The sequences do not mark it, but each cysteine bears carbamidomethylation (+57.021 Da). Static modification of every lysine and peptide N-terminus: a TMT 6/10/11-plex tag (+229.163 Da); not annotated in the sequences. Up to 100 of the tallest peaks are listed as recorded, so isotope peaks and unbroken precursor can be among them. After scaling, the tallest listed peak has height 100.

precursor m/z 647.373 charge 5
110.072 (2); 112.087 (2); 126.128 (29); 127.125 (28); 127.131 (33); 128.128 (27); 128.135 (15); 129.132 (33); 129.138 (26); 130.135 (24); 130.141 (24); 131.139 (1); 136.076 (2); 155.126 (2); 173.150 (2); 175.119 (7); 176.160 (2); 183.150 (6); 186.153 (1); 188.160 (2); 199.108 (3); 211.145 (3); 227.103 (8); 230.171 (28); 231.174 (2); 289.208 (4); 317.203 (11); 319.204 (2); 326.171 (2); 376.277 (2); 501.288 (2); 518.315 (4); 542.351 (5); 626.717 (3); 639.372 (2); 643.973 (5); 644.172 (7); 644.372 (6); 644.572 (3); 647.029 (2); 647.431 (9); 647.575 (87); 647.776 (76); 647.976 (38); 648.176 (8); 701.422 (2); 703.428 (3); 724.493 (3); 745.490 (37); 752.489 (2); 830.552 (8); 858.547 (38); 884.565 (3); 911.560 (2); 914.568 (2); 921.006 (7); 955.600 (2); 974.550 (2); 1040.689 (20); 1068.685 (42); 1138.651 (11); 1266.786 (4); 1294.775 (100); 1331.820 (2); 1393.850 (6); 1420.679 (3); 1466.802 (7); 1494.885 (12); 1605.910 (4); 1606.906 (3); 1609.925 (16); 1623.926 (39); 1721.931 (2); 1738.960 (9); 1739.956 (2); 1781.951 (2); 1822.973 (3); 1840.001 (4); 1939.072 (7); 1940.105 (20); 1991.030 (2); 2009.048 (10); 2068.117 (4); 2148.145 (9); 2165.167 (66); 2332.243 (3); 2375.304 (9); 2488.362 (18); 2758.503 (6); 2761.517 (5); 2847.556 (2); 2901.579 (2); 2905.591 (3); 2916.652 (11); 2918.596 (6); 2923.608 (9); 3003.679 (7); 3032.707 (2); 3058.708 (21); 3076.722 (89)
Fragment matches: y1 +R = 175.12, y4 +VKN = 745.49, y7 +KND = 1331.82, y9 +EY = 1623.93, y11 +TD = 1840.00, y12 +V = 1939.07, y13 +E = 2068.12, y14 +P = 2165.17, y16 +PL = 2375.30, y19 +PSK = 2916.65, b1 +S = 317.20, b3 +PS = 501.29, b4 +K = 858.55, b5 +P = 955.60, b6 +L = 1068.69, b8 +PE = 1294.78, b9 +V = 1393.85, b10 +T = 1494.89, b11 +D = 1609.93, b12 +E = 1738.96, b16 = 2488.36, b19 +VKN = 3058.71, y9-H2O = 1605.91, y11-NH3 = 1822.97, y14-NH3 = 2148.15, b12-NH3 = 1721.93, a1 = 289.21, a4 = 830.55, a6 = 1040.69, a8 = 1266.79, precursor-NH3^5 = 643.97, internal PL-CO = 183.15, internal PE-CO = 199.11, internal PL = 211.15, internal PE = 227.10, internal PEV = 326.17, internal PSK = 542.35, internal PSKPL = 752.49, R-NH3 immonium = 112.09, Y immonium = 136.08, tag ion = 230.17, reporter = 126.13, reporter = 127.13, reporter = 127.13, reporter = 128.13, reporter = 128.14, reporter = 129.13, reporter = 129.14, reporter = 130.14, reporter = 130.14, reporter = 131.14, tag ion iso1 = 231.17, precursor-NH3^5 iso1 = 644.17, precursor-NH3^5 iso2 = 644.37, precursor-NH3^5 iso3 = 644.57, y9-H2O iso1 = 1606.91, b12 iso1 = 1739.96
Matches:
1) SPSKPLPEVTDEYKNDVKNR	very strong, 99%
Theoretical neutral mass: 3231.8275 Da; Intensity explained: 65%; Species: Homo sapiens; Order not shown by the fragments: P2-S3, K14-D16, V17-N19

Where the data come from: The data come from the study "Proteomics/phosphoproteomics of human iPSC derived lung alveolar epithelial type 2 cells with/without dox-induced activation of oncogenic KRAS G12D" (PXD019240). Origin (species): Homo sapiens. The sample: strain: iPSC line with NKX2-1 GFP and SFTPC tdTomato reporters; material: iPSC-derived alveolar epithelial type 2 cells; genotype: doxycycline-inducible KRAS G12D in AAVS1; extract: whole proteome; tmt mix: doxycycline vs vehicle. The digesting enzyme was trypsin. Instrument: Q Exactive HF-X. Fragments with a clear isotope pattern were recalculated as singly charged ions.